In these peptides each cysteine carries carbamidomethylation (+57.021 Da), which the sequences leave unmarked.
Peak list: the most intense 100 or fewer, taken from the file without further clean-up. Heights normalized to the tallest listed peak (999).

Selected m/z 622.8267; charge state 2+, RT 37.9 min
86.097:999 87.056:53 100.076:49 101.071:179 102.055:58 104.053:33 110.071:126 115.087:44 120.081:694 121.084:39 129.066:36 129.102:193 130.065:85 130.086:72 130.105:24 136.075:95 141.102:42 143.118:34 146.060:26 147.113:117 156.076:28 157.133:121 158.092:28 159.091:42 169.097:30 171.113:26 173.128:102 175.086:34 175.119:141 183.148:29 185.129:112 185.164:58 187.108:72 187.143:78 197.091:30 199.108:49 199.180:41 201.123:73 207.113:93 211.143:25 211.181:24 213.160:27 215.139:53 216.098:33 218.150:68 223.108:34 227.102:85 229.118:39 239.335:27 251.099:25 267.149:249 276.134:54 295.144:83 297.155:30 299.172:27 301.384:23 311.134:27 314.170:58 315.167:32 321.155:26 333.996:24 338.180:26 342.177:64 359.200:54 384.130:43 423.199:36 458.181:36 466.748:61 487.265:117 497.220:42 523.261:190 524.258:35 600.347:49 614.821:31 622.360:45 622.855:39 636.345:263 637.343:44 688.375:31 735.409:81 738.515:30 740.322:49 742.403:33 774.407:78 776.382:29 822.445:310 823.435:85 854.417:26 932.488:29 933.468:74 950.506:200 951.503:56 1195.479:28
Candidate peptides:
1. FFQSVLGQYR: high
Mods: none | Molecular formula: C59H85N15O15 | Monoisotopic mass: 1243.6350 Da | Precursor mass error: +3.1 ppm | Share of listed intensity explained: 57% | Species: Pseudoramibacter alactolyticus | Neutral mass: 1243.639 Da | Residues the ladder does not order: G7-Q8
Ions assigned: 86.097 -> imm. L/I, 101.071 -> imm. Q, 120.081 -> imm. F, 121.084 -> imm. F+i, 136.075 -> imm. Y, 143.118 -> internal LG-CO, 158.092 -> y1-NH3, 169.097 -> internal SV-H2O, 171.113 -> internal LG, 175.119 -> y1, 185.164 -> internal VL-CO, 187.108 -> internal SV, 213.160 -> internal VL, 216.098 -> internal QS, 267.149 -> a2, 276.134 -> internal FQ, 295.144 -> b2, 297.155 -> internal QSV-H2O, 299.172 -> internal LGQ, 315.167 -> internal QSV, 321.155 -> y2-NH3, 338.180 -> y2, 423.199 -> b3, 466.748 -> y8-H2O^2, 523.261 -> y4, 636.345 -> y5, 637.343 -> y5+i, 735.409 -> y6, 822.445 -> y7, 932.488 -> y8-H2O, 933.468 -> y8-NH3, 950.506 -> y8, 951.503 -> y8+i

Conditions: The study's record names Anaerostipes caccae and Pseudoramibacter alactolyticus. Cleaved with trypsin. The peptide ions were fragmented by HCD; the mass spectrometer was Q Exactive.